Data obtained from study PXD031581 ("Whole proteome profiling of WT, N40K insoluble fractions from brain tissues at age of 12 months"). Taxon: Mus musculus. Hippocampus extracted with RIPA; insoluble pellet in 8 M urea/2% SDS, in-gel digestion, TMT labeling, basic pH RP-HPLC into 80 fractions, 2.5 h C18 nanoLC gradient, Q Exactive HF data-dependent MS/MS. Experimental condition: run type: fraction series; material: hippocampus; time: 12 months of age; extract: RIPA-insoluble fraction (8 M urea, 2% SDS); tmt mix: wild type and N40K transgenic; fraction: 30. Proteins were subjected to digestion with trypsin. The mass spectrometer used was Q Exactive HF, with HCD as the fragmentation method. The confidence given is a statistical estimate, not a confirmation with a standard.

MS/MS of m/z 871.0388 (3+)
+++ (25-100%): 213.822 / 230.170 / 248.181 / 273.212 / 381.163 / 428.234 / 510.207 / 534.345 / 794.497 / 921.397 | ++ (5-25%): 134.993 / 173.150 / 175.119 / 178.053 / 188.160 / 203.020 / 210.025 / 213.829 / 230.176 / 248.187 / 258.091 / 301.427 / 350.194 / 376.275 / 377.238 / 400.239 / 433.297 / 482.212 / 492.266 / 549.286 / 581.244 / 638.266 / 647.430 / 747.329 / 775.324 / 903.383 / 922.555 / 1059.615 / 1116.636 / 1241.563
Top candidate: [TMT6plex]-FDGPC[Carbamidomethyl]DPC[Carbamidomethyl]QGSM[Oxidation]SDLNHIC[Carbamidomethyl]R
Probability correct: 90%
Modifications: a TMT 6/10/11-plex tag on the N-terminus, carbamidomethylation on C5, carbamidomethylation on C8, oxidation on M12 and carbamidomethylation on C19
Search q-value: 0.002
Source protein: Agrin (Agrn, A2ASQ1)
Protein's organism: Mus musculus
Neutral mass: 2610.095 Da
Labelled peaks:
mz,ion
230.170,whole tag
921.397,b(6)+
492.266,b(2)+
549.286,b(3)+
175.119,y(1)+
377.238,b(1)+
1241.563,y(11)-CH4SO+